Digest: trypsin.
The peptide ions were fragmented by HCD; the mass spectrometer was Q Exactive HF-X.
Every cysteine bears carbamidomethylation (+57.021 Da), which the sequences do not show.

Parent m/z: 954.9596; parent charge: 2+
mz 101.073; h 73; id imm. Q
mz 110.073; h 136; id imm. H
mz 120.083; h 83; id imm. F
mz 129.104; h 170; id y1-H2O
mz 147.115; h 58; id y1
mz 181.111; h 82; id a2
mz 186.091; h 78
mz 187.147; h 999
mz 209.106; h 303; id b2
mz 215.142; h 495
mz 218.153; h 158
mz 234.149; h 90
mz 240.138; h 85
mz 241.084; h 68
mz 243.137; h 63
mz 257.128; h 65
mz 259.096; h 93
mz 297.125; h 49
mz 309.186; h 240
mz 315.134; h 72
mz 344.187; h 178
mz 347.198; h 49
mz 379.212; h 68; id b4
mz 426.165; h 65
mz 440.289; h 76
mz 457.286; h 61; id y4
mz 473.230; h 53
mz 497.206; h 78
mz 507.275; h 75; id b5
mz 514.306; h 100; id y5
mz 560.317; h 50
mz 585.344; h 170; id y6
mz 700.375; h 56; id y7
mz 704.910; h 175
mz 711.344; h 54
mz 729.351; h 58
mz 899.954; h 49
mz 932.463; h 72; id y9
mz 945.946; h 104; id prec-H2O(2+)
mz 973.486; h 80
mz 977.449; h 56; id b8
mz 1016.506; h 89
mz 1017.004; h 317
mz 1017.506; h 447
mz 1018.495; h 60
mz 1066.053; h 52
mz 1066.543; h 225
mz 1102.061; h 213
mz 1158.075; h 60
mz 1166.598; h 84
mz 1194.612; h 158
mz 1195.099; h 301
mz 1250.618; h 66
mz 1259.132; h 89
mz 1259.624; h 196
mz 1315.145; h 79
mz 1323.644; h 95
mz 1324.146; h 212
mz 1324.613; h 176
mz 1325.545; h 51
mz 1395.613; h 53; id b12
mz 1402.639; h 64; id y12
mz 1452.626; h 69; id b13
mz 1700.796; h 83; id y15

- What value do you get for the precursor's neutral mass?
  1907.905 Da; that is (m/z − 1.00728) times 2.

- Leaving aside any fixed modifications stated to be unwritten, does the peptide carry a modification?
  No, none.

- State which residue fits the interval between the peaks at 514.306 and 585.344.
  The gap equals 71.038 and corresponds to alanine (A), which has a residue mass of 71.037.

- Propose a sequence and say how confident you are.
  HAGLQCYFTMDAGPNVK [0.90]
Probable co-eluting peptide: TLEEGQAVSFEVEEGNRGPQAANVEKA, charge 3, m/z 953.81; its peaks: b2 215.142, y2 218.153, b3 344.187, y3 347.198, b4 473.230, b7 729.351